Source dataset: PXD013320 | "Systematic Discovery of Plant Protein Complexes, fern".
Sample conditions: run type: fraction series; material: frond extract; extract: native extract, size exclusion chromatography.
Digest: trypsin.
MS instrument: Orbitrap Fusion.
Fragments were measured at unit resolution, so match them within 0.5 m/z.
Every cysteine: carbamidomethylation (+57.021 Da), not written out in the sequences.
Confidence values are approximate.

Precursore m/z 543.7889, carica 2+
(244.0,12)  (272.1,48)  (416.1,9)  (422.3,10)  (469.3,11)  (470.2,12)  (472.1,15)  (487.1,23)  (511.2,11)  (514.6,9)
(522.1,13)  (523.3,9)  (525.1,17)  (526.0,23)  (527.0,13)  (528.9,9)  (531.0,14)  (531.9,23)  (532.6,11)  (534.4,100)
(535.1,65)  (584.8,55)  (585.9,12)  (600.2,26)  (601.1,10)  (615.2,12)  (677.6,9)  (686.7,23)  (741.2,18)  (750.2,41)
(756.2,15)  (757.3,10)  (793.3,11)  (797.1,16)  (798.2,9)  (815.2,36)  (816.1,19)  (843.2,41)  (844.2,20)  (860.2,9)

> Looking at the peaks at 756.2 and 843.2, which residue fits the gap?
gap=87.0; residue=serine (S); residue mass=87.0

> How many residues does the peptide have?
10 amino acid residues.

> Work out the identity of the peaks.
mz,ion
272.1,y2
472.1,y4
600.2,y5
756.2,y7
843.2,y8
422.3,y8 2+
244.0,b2
487.1,b5
615.2,b6
815.2,b8
534.4,prec-H2O 2+
601.1,y5 isotope
757.3,y7 isotope
816.1,b8 isotope
844.2,y8 isotope

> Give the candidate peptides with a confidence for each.
GWSGVQSIPR
Estimated probability: 99%

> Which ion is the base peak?
At m/z 534.4 the ion is prec-H2O 2+, which denotes the whole peptide after loss of water.